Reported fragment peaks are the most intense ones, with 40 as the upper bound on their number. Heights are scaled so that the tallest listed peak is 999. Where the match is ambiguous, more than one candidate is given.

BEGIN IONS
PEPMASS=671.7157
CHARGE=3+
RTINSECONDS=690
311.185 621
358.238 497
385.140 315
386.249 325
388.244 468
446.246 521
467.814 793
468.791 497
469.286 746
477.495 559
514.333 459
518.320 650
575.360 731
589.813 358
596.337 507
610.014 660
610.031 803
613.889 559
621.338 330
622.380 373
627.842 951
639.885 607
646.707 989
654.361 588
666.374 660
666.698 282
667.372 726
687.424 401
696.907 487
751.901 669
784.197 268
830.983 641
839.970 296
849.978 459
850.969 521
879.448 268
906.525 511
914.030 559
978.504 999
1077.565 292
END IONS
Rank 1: SVKAKTAHIVLEDGTKMKG - 0.90
Molecular formula: C87H153N25O27S
Theoretical neutral mass: 2012.1088 Da
Error: +8.2 ppm
Matched intensity: 32%
Bond coverage: 8 of 18
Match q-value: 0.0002
Neutral mass: 2012.125 Da
Residues the ladder does not order: S1-V2, T6-I9, L11-D13, G14-K16, M17-G19
Peaks accounted for: 978.50 (y9+) | 518.32 (b10++) | 830.98 (b16-H2O++) | 914.03 (y17++) | 446.25 (y4-NH3+) | 468.79 (b9++) | 696.91 (b13++) | 388.24 (internal-KMK) | 514.33 (b5+) | 849.98 (y16++) | 621.34 (y6+) | 386.25 (b4+) | 839.97 (b16++) | 1077.57 (y10+)

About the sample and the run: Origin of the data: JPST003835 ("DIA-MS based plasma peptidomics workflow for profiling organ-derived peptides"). Biological source: Mus musculus. The sample: material: liver; extract: endogenous peptide extract. No protease step here; the peptides were measured undigested. The mass spectrometer used for acquisition was timsTOF HT.